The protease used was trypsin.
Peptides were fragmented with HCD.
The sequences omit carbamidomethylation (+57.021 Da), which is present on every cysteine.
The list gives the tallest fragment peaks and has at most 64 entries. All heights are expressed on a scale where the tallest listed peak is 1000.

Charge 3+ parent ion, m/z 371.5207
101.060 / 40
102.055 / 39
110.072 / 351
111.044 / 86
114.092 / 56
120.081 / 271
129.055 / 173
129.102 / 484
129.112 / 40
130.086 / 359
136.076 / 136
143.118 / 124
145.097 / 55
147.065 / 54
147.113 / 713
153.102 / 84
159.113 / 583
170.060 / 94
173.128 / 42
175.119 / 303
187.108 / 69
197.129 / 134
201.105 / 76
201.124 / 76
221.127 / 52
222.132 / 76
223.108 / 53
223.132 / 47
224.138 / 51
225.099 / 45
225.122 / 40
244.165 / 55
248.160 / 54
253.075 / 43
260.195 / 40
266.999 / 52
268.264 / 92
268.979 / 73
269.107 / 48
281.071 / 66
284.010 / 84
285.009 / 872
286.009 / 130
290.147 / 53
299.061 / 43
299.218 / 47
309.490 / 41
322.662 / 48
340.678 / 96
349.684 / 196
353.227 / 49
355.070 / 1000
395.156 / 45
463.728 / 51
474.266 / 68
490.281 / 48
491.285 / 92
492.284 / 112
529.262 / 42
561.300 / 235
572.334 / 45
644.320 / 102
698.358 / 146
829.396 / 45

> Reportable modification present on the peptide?
No, there is none to report.

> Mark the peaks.
110.07,Imm-H
129.11,Imm-R
159.11,a2
175.12,y1
187.11,b2
290.15,y2
309.49,y8³⁺
340.68,y6-H2O²⁺
349.68,y6²⁺
463.73,y8²⁺
474.27,y4
561.30,y5
698.36,y6
829.40,y7

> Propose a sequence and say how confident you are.
1) SVPMHSAIDR 0.99